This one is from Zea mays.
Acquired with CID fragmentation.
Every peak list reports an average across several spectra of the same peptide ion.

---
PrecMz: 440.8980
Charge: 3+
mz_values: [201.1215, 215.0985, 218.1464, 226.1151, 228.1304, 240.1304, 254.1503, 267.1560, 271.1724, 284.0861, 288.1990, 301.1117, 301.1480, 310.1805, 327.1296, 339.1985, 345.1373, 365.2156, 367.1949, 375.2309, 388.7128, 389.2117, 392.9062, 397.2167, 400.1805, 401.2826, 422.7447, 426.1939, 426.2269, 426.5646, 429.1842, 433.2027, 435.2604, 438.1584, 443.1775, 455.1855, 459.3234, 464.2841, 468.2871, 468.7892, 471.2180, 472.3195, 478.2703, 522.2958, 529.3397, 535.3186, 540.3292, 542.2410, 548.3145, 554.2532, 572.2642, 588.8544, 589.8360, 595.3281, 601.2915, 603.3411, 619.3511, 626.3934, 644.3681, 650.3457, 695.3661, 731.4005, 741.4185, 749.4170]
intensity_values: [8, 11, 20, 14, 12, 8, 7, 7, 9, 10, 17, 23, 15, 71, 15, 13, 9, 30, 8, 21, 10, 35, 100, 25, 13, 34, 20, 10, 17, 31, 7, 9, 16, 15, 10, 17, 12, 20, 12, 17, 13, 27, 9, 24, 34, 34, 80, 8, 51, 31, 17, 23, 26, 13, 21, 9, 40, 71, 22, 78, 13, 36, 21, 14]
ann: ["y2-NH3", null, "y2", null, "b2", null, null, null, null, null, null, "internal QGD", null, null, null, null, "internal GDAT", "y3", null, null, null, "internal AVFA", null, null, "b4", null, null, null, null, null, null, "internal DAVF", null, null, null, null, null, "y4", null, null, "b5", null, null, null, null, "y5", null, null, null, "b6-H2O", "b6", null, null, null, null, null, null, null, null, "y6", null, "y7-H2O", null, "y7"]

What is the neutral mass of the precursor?
In daltons, 1319.672, from (m/z − 1.00728) × 3.

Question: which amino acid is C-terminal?
Residue: lysine (K).

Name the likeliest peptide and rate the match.
1. VQGDATVDAVFAK: confident

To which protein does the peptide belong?
Adenylate kinase, chloroplastic (ADK1, P43188), residues 191 to 203.

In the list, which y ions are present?
y2, y3, y4, y5, y6 and y7.